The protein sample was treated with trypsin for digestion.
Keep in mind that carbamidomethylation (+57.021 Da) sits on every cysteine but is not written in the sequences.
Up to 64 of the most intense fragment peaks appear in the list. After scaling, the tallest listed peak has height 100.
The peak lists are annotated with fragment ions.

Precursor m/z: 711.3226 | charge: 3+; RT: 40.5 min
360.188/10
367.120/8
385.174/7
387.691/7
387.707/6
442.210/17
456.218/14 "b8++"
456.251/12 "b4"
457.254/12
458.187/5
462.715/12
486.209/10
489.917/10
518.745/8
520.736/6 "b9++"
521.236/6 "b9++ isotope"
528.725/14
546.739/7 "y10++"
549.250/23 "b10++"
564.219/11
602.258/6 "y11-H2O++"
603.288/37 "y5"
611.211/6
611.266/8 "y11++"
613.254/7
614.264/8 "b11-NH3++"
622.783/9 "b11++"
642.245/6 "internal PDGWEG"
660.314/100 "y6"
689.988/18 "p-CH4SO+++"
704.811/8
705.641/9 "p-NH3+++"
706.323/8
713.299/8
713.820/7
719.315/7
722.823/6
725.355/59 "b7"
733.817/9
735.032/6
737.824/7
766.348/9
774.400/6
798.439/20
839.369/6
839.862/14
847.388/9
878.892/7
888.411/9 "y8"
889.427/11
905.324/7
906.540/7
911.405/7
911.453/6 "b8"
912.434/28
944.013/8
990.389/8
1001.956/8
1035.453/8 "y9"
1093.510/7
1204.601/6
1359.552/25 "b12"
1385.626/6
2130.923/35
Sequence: RGEIPDGWEGM(ox)DIGPETEK
Certainty: 99%
PTMs: oxidation on M11
Molecular formula: C90H138N24O34S
Bonds covered: 9 of 18
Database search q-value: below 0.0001
Neutral mass: 2130.946 Da